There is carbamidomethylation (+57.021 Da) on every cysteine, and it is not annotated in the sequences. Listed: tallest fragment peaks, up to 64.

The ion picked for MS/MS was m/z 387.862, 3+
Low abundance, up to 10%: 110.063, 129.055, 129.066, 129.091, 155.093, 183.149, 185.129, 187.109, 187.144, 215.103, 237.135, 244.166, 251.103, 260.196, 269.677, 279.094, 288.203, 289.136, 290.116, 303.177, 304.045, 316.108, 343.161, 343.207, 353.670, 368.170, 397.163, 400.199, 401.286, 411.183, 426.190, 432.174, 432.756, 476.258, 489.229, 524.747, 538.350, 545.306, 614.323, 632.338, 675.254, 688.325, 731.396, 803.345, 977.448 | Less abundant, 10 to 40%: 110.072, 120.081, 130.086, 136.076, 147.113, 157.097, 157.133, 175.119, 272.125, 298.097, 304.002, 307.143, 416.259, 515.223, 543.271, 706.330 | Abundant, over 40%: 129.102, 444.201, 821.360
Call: LAGVDYVHCK (prob. 99%)
Modified residues: only the fixed ones
Calculated monoisotopic mass: 1160.5648 Da
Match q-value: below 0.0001
Protein's organism: Helicobacter cinaedi
Order taken from the database: G3-V4
Fragment annotation:
* 110.072 = imm(H)
* 129.066 = int. AG
* 129.102 = y1-H2O
* 130.086 = y1-NH3
* 136.076 = imm(Y)
* 147.113 = y1
* 157.097 = int. GV
* 157.133 = a2
* 185.129 = b2
* 187.109 = int. VD-CO
* 215.103 = int. VD
* 237.135 = int. VH
* 272.125 = int. GVD
* 290.116 = y2-NH3
* 298.097 = int. HC
* 307.143 = y2
* 343.161 = int. AGVD
* 353.670 = y5^2
* 397.163 = int. VHC
* 400.199 = int. YVH
* 411.183 = y6^2
* 426.190 = y3-H2O
* 444.201 = y3
* 489.229 = y8^2
* 515.223 = int. DYVH
* 524.747 = y9^2
* 543.271 = y4
* 706.330 = y5
* 803.345 = y6-H2O
* 821.360 = y6
* 977.448 = y8

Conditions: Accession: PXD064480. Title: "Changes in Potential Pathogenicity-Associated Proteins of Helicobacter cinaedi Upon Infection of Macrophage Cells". Species of origin: Helicobacter cinaedi CCUG 18818 = ATCC BAA-847. Protease used: trypsin. Spectra from Q Exactive HF.